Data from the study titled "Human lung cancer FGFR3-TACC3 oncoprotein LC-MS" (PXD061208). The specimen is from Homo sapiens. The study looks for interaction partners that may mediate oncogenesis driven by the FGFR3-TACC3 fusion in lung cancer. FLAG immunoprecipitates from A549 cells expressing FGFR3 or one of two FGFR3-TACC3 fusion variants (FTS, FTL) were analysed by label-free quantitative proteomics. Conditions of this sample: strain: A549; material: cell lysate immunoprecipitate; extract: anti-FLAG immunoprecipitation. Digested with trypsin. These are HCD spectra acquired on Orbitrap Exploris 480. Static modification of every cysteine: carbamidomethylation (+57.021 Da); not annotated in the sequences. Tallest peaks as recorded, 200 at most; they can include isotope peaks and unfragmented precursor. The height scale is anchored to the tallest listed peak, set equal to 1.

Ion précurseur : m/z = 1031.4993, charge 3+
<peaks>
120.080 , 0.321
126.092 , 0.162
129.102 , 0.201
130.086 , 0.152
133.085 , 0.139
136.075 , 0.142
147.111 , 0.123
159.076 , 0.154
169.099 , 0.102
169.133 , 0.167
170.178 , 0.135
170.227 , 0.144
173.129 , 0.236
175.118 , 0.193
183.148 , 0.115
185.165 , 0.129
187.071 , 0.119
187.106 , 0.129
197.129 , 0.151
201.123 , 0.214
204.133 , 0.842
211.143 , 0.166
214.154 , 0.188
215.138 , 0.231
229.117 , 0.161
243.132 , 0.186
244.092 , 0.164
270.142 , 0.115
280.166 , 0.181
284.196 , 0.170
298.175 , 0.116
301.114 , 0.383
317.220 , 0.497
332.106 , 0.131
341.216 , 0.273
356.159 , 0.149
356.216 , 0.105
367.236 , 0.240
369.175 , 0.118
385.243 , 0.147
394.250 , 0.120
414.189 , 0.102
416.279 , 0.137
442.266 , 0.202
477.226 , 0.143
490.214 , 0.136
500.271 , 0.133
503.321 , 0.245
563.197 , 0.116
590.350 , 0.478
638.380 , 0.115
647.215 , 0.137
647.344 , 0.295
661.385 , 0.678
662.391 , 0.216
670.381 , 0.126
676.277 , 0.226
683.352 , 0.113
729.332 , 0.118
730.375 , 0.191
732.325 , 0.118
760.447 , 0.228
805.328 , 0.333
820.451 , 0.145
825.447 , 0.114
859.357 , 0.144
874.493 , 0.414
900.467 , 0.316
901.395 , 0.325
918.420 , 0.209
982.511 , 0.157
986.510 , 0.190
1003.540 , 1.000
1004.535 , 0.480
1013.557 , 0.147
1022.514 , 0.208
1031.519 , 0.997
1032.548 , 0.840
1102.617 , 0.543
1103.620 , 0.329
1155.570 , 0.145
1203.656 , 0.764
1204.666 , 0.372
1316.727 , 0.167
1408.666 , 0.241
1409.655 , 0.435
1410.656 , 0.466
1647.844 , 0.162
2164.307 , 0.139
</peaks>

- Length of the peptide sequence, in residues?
  Its length is 29 residues.

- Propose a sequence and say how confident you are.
  GENMMLEILVDAESDELTVENVASSVLGK, secure

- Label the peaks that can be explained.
  y1-H2O	129.10
y1-NH3	130.09
y1	147.11
a2	159.08
internal-TV-CO	173.13
b2	187.07
y2-NH3	187.11
internal-LT-H2O	197.13
internal-TV	201.12
y2	204.13
internal-LT	215.14
internal-VE	229.12
internal-LE	243.13
internal-EN	244.09
b3	301.11
y3	317.22
internal-ESD	332.11
internal-LEI	356.22
y4	416.28
internal-NMML	490.21
y5	503.32
b5	563.20
y6	590.35
y7	661.39
y7 iso1	662.39
b6	676.28
y8	760.45
b7	805.33
y9	874.49
b8-NH3	901.40
b8	918.42
y10-NH3	986.51
y10	1003.54
y10 iso1	1004.54
y20-H2O++	1022.51
y11	1102.62
y11 iso1	1103.62
y12	1203.66
y12 iso1	1204.67
y13	1316.73
y16	1647.84

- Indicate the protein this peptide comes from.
  5'-3' exoribonuclease 1 (XRN1, Q8IZH2), residues 685 to 713.

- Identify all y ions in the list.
  y1, y2, y3, y4, y5, y6, y7, y8, y9, y10, y11, y12, y13 and y16.

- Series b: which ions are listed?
  b2, b3, b5, b6, b7 and b8.